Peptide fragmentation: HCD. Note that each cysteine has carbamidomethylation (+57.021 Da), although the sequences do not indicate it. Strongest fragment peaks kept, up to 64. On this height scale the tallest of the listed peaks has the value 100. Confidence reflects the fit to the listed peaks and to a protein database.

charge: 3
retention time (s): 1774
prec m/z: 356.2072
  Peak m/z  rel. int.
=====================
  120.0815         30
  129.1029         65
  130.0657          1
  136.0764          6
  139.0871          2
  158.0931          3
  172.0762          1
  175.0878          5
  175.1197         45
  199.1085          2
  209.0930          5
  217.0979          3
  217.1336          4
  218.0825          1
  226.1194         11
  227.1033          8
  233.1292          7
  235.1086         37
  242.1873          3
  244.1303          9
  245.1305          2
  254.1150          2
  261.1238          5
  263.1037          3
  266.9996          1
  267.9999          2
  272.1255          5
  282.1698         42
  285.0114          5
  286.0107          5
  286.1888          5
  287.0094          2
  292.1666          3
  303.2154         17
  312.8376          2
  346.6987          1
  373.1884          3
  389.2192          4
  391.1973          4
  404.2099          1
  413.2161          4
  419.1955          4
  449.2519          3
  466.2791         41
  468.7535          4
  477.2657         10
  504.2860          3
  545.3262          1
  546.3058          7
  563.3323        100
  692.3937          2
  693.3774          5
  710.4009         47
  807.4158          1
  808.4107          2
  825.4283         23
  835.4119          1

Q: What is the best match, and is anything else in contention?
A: LKDFPYKR, probability 0.99

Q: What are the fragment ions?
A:
y(1): 175.1197
y(2): 303.2154
y(3): 466.2791
y(4): 563.3323
y(4) 2+: 282.1698
y(5): 710.4009
y(6): 825.4283
y(6) 2+: 413.2161
y(7) 2+: 477.2657
b(2): 242.1873
b(4): 504.2860
y(1)-NH3: 158.0931
y(2)-NH3: 286.1888
y(3)-NH3: 449.2519
y(4)-NH3: 546.3058
y(5)-NH3: 693.3774
y(6)-H2O: 807.4158
y(6)-H2O 2+: 404.2099
y(7)-NH3 2+: 468.7535
b(4)-NH3 2+: 244.1303
b(5)-H2O 2+: 292.1666
int FP-CO: 217.1336
int PY-CO: 233.1292
int DF-CO: 235.1086
int FP: 245.1305
int PY: 261.1238
int DF: 263.1037
int PYK: 389.2192
int KDF: 391.1973
imm(F): 120.0815
imm(Y): 136.0764